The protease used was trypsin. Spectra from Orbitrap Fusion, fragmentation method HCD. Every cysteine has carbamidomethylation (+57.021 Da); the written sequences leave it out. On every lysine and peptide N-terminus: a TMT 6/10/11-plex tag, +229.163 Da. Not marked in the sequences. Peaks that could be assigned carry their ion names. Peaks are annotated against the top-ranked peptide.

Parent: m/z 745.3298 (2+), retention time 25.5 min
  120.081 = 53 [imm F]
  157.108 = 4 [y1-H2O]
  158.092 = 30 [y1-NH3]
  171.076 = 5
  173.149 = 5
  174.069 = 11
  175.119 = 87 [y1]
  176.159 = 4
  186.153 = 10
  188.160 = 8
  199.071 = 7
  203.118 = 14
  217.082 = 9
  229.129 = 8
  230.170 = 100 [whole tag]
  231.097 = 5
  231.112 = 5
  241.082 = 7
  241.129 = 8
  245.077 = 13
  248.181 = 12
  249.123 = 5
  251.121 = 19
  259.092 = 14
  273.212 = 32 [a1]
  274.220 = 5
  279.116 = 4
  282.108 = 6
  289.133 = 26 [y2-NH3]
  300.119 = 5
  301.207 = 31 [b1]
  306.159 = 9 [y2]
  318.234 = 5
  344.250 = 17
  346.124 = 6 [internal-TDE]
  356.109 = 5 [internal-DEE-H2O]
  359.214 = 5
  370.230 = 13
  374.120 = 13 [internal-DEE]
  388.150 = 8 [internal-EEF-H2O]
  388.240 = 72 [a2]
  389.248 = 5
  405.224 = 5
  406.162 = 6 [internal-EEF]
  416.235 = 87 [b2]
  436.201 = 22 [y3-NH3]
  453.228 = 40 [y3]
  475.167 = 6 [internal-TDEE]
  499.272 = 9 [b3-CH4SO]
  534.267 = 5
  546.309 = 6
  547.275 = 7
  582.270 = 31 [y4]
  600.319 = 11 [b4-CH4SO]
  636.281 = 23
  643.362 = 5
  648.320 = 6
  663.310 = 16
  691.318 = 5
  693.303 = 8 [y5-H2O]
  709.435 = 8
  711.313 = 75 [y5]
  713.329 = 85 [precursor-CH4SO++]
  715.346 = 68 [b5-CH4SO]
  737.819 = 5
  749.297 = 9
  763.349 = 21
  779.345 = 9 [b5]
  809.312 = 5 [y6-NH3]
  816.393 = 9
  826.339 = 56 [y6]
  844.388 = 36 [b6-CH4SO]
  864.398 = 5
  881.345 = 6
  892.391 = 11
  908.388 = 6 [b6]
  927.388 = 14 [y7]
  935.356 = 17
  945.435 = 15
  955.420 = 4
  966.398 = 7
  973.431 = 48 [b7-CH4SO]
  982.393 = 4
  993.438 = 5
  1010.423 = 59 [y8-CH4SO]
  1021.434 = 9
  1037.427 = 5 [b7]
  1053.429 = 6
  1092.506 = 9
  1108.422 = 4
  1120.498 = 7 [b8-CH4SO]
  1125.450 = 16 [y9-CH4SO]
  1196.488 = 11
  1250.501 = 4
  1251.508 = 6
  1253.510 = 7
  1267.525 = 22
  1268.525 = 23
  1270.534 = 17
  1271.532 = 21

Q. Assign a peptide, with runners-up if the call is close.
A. ADM(+15.99)TDEEFMR (near certain)

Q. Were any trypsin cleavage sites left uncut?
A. It has none.